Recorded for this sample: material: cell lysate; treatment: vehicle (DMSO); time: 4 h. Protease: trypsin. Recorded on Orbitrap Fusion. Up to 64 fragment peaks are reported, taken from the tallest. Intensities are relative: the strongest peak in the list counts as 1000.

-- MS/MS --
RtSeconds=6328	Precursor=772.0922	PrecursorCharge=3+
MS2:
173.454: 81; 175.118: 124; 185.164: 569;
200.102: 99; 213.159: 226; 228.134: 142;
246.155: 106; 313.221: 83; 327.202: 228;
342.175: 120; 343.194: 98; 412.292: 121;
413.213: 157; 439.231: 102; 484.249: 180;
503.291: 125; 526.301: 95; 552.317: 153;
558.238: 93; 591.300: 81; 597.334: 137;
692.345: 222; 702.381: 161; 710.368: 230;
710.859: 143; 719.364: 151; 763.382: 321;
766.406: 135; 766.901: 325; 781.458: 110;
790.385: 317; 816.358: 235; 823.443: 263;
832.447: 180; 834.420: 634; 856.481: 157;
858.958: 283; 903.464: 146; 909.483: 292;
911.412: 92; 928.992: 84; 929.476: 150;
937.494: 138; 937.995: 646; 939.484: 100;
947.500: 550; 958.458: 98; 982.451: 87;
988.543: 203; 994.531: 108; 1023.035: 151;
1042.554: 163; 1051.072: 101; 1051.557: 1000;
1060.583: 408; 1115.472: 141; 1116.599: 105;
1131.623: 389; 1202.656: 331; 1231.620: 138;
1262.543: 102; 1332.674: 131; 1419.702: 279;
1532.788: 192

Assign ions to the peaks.
y1 175.118; a2 185.164; b2 213.159; internal-LGG 228.134; y2 246.155; b4 327.202; internal-LGTA 343.194; y4 503.291; y6 719.364; precursor-NH3³⁺ 766.406; y14²⁺ 766.901; y15²⁺ 823.443; y7 832.447; y16²⁺ 858.958; y17²⁺ 909.483; y18-H2O²⁺ 928.992; y18-NH3²⁺ 929.476; y18²⁺ 937.995; y9 988.543; y19²⁺ 994.531; y20²⁺ 1023.035; y21-H2O²⁺ 1042.554; y21²⁺ 1051.557; y10 1116.599; y11 1231.620; y12 1332.674; y13 1419.702; y14 1532.788

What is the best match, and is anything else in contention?
1. VLGGLGTAIISTN(deam)QGVITDKEAR, 0.98